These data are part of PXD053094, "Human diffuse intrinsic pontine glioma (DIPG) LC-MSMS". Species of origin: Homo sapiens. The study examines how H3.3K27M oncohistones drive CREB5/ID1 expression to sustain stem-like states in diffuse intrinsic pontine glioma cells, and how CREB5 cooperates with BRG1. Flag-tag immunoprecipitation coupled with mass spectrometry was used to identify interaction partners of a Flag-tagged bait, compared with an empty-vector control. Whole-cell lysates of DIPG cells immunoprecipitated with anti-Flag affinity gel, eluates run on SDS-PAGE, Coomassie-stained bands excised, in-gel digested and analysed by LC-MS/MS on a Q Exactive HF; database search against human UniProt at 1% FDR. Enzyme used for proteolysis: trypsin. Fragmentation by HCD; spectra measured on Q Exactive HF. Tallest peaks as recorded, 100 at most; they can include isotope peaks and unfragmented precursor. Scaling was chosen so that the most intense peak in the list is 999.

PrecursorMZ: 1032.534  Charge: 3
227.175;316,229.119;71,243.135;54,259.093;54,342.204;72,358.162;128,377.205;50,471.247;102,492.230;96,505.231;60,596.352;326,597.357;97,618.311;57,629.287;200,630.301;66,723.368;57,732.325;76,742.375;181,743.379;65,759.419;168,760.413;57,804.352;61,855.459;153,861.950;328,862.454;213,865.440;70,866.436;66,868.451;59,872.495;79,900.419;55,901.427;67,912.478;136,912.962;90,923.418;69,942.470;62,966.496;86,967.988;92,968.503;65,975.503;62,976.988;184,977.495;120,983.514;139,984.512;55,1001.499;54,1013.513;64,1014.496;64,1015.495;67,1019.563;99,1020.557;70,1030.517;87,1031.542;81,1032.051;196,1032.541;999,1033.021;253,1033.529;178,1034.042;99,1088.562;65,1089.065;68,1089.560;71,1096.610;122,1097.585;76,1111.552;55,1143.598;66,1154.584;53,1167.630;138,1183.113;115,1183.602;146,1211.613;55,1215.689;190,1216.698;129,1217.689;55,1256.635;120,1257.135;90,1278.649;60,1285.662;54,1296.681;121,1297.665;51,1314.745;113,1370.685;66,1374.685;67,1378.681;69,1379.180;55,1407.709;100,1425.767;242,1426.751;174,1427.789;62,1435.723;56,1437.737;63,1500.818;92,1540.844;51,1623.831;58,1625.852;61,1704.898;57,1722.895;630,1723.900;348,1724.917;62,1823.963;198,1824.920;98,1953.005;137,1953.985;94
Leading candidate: ILLDEFGNQIETPSIEEALQIIHDTEK
Confidence: very strong
Close rivals: none found
Calculated mass: 3094.5710 Da; Share of listed intensity explained: 51%; Bonds covered: 20 of 26; Source protein: Calmodulin-regulated spectrin-associated protein 2 (CAMSAP2, Q08AD1); Location: 539-565; Species: Homo sapiens; Precursor neutral mass: 3094.580 Da
Fragment matches: 227.175 = b2, 229.119 = int. LD, 243.135 = int. IE, 259.093 = int. EE, 342.204 = int. LLD, 358.162 = int. LDE, 377.205 = y3, 471.247 = int. LLDE, 492.230 = y4, 505.231 = int. LDEF, 629.287 = y5, 742.375 = y6, 743.379 = y6 isotope, 855.459 = y7, 861.950 = y15^2, 862.454 = y15^2 isotope, 912.478 = y16^2, 966.496 = y8-NH3, 967.988 = y17-H2O^2, 976.988 = y17^2, 977.495 = y17^2 isotope, 983.514 = y8, 984.512 = y8 isotope, 1013.513 = b9-NH3, 1030.517 = b9, 1088.562 = y19-H2O^2, 1089.065 = y19-H2O^2 isotope, 1089.560 = y19-H2O^2 2nd isotope, 1096.610 = y9, 1097.585 = y19^2, 1143.598 = b10, 1154.584 = y20^2, 1167.630 = y10, 1183.113 = y21^2, 1256.635 = y22^2, 1257.135 = y22^2 isotope, 1278.649 = y11-H2O, 1296.681 = y11, 1378.681 = y24^2, 1379.180 = y24^2 isotope, 1407.709 = y12-H2O, 1625.852 = y14, 1704.898 = y15-H2O, 1722.895 = y15, 1723.900 = y15 isotope, 1724.917 = y15 2nd isotope, 1823.963 = y16, 1953.005 = y17